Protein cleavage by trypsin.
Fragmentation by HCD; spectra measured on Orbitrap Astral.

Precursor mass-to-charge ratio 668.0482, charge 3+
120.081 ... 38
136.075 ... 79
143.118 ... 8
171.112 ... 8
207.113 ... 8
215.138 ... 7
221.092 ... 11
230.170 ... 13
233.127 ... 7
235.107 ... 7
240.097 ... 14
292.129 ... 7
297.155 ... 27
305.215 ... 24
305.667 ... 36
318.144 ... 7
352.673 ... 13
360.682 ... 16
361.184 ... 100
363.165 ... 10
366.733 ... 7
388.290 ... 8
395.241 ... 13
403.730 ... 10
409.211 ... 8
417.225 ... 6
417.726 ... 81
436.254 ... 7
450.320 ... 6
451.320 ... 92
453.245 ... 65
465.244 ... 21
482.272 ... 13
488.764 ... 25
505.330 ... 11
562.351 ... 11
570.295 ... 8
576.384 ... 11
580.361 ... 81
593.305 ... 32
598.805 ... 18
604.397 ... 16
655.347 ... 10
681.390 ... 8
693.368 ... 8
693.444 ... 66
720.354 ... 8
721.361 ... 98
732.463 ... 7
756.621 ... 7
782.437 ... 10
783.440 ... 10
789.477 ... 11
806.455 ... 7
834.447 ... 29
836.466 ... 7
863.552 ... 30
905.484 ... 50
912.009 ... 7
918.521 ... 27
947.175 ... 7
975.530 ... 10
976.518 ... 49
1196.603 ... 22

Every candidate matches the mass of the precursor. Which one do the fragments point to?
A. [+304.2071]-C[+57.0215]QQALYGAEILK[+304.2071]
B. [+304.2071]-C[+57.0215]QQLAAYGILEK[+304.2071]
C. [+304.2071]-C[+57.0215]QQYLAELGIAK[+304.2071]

Answer: B

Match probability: 99%
Peak labels: 136.075 -> imm Y; 143.118 -> GI-CO internal; 171.112 -> GI internal; 207.113 -> AY-CO internal; 221.092 -> YG internal; 235.107 -> AY internal; 292.129 -> AYG internal; 305.215 -> whole tag; 363.165 -> AAYG internal; 451.320 -> y1; 465.244 -> b1; 562.351 -> y2-H2O; 580.361 -> y2; 593.305 -> b2; 693.368 -> a3; 693.444 -> y3; 721.361 -> b3; 806.455 -> a4; 834.447 -> b4; 863.552 -> y5; 905.484 -> b5; 976.518 -> b6; 1196.603 -> b8